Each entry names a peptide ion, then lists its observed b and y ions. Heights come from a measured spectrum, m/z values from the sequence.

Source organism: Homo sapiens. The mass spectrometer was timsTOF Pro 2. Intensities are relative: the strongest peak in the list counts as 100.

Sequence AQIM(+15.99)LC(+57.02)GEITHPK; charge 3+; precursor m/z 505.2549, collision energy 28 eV
```
244.166; 97 "y_2"
381.224; 69 "y_3"
391.214; 55 "y_7++"
460.222; 65 "b_4"
471.229; 70 "y_8++"
482.272; 44 "y_4"
527.771; 74 "y_9++"
573.307; 51 "b_5"
595.356; 89 "y_5"
601.289; 94 "y_10++"
657.831; 100 "y_11++"
724.399; 91 "y_6"
781.420; 88 "y_7"
941.451; 44 "y_8"
1054.535; 73 "y_9"
```

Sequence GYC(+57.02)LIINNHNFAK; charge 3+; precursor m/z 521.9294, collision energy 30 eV
```
365.218; 49 "y_3"
381.123; 27 "b_3"
422.707; 49 "y_7++"
479.249; 100 "y_8++"
479.261; 43 "y_4"
535.791; 88 "y_9++"
592.333; 94 "y_10++"
616.320; 32 "y_5"
672.348; 6 "y_11++"
720.375; 47 "b_6"
730.363; 40 "y_6"
844.406; 28 "y_7"
957.490; 43 "y_8"
1070.574; 44 "y_9"
1199.563; 36 "b_10"
```

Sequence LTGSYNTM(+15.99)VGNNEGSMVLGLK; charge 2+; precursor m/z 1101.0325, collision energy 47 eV
```
260.197; 76 "y_2"
317.218; 100 "y_3"
430.302; 71 "y_4"
522.256; 88 "b_5"
529.371; 69 "y_5"
636.299; 26 "b_6"
737.346; 80 "b_7"
747.443; 24 "y_7"
804.465; 49 "y_8"
884.382; 89 "b_8"
983.450; 30 "b_9"
1040.472; 58 "b_10"
1047.550; 25 "y_10"
1154.515; 77 "b_11"
1161.593; 43 "y_11"
1218.615; 11 "y_12"
1317.683; 30 "y_13"
```

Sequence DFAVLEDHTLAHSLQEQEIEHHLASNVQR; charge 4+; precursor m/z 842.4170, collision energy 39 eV
```
263.103; 100 "b_2"
334.140; 39 "b_3"
402.246; 39 "y_3"
433.208; 40 "b_4"
531.284; 84 "y_9++"
546.292; 34 "b_5"
595.805; 74 "y_10++"
603.321; 82 "y_5"
652.347; 45 "y_11++"
674.358; 71 "y_6"
675.328; 78 "b_12++"
675.335; 67 "b_6"
716.868; 91 "y_12++"
718.844; 92 "b_13++"
775.386; 78 "b_14++"
787.442; 41 "y_7"
839.415; 40 "b_15++"
845.419; 39 "y_14++"
903.936; 46 "b_16++"
909.448; 58 "y_15++"
924.501; 43 "y_8"
965.990; 55 "y_16++"
1009.506; 69 "y_17++"
1032.487; 45 "b_18++"
1078.036; 78 "y_18++"
1141.552; 12 "b_10"
1190.603; 28 "y_10"
1212.589; 55 "b_11"
1220.620; 47 "y_21++"
1303.687; 24 "y_11"
1436.680; 38 "b_13"
```

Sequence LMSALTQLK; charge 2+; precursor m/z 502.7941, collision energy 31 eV
```
260.197; 100 "y_2"
516.285; 27 "b_5"
602.387; 66 "y_5"
617.333; 42 "b_6"
673.424; 76 "y_6"
745.391; 43 "b_7"
760.456; 79 "y_7"
858.475; 29 "b_8"
891.497; 48 "y_8"
```

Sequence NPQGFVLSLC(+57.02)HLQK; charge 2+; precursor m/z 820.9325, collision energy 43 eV
```
212.103; 4 "b_2"
275.171; 17 "y_2"
340.162; 33 "b_3"
388.255; 21 "y_3"
397.183; 51 "b_4"
525.314; 18 "y_4"
544.251; 38 "b_5"
643.320; 26 "b_6"
685.345; 24 "y_5"
756.404; 34 "b_7"
798.429; 43 "y_6"
843.436; 18 "b_8"
885.461; 100 "y_7"
956.520; 21 "b_9"
998.545; 90 "y_8"
1097.614; 94 "y_9"
1116.551; 9 "b_10"
1244.682; 14 "y_10"
1253.609; 17 "b_11"
1301.703; 42 "y_11"
1366.694; 18 "b_12"
1429.762; 14 "y_12"
1494.752; 10 "b_13"
```

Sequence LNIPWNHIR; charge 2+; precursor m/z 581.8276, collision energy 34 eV
```
228.134; 69 "b_2"
288.203; 54 "y_2"
341.218; 62 "b_3"
425.262; 40 "y_3"
539.305; 66 "y_4"
624.350; 49 "b_5"
725.384; 52 "y_5"
738.393; 48 "b_6"
822.437; 100 "y_6"
875.452; 46 "b_7"
935.521; 31 "y_7"
988.536; 10 "b_8"
1049.564; 37 "y_8"
```

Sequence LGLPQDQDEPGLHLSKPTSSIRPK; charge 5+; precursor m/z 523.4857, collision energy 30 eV
```
400.267; 20 "y_3"
443.261; 60 "y_8++"
509.308; 25 "b_5"
513.351; 49 "y_4"
550.825; 69 "y_10++"
600.383; 46 "y_5"
607.367; 56 "y_11++"
624.335; 52 "b_6"
675.896; 63 "y_12++"
687.415; 77 "y_6"
760.949; 54 "y_14++"
788.462; 45 "y_7"
809.475; 100 "y_15++"
867.421; 52 "b_8"
873.997; 37 "y_16++"
885.515; 87 "y_8"
931.510; 49 "y_17++"
1013.610; 29 "y_9"
1100.642; 28 "y_10"
1107.574; 47 "b_21++"
1213.726; 22 "y_11"
1513.765; 5 "b_14"
```

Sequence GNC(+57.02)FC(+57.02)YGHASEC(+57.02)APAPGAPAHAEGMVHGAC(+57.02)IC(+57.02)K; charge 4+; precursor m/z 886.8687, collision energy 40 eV
```
332.102; 86 "b_3"
479.171; 94 "b_4"
757.766; 66 "b_13++"
931.927; 67 "y_18++"
1015.971; 100 "y_20++"
1154.414; 73 "b_10"
```

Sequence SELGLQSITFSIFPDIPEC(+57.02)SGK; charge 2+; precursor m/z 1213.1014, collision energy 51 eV
```
451.197; 100 "y_4"
677.292; 62 "y_6"
790.376; 58 "y_7"
828.446; 78 "b_8"
929.494; 34 "b_9"
1002.456; 12 "y_9"
1076.562; 77 "b_10"
1276.678; 66 "b_12"
```

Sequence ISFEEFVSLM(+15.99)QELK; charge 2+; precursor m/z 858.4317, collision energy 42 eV
```
664.333; 100 "y_5"
777.417; 85 "y_6"
864.450; 90 "y_7"
939.446; 58 "b_8"
963.518; 37 "y_8"
1110.586; 43 "y_9"
1368.672; 66 "y_11"
```

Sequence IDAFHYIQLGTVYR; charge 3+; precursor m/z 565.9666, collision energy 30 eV
```
300.155; 30 "b_3"
338.182; 34 "y_2"
437.251; 55 "y_3"
447.224; 27 "b_4"
538.298; 26 "y_4"
551.290; 32 "b_9++"
579.801; 10 "b_10++"
584.283; 25 "b_5"
595.320; 79 "y_5"
625.338; 27 "y_10++"
708.404; 100 "y_6"
734.391; 47 "y_12++"
747.346; 62 "b_6"
761.390; 35 "b_13++"
791.904; 59 "y_13++"
836.462; 35 "y_7"
860.430; 40 "b_7"
949.547; 17 "y_8"
988.489; 26 "b_8"
1112.610; 33 "y_9"
1158.594; 4 "b_10"
```

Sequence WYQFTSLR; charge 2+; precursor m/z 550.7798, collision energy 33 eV
```
350.150; 28 "b_2"
375.235; 45 "y_3"
476.283; 39 "y_4"
478.208; 15 "b_3"
623.351; 100 "y_5"
625.277; 39 "b_4"
751.410; 54 "y_6"
914.473; 73 "y_7"
```

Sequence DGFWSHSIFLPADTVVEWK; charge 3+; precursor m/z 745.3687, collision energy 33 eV
```
462.235; 57 "y_3"
506.203; 5 "b_4"
522.772; 63 "y_9++"
539.243; 75 "b_9++"
561.303; 52 "y_4"
579.314; 100 "y_10++"
595.785; 58 "b_10++"
644.311; 56 "b_11++"
660.372; 86 "y_5"
679.830; 42 "b_12++"
730.294; 33 "b_6"
761.419; 33 "y_6"
817.326; 39 "b_7"
837.402; 58 "b_15++"
876.446; 41 "y_7"
930.410; 55 "b_8"
947.483; 68 "y_8"
1044.497; 59 "b_18++"
1044.536; 92 "y_9"
1060.036; 30 "y_18++"
1077.479; 44 "b_9"
1157.620; 39 "y_10"
1190.563; 34 "b_10"
1304.688; 31 "y_11"
1358.653; 16 "b_12"
```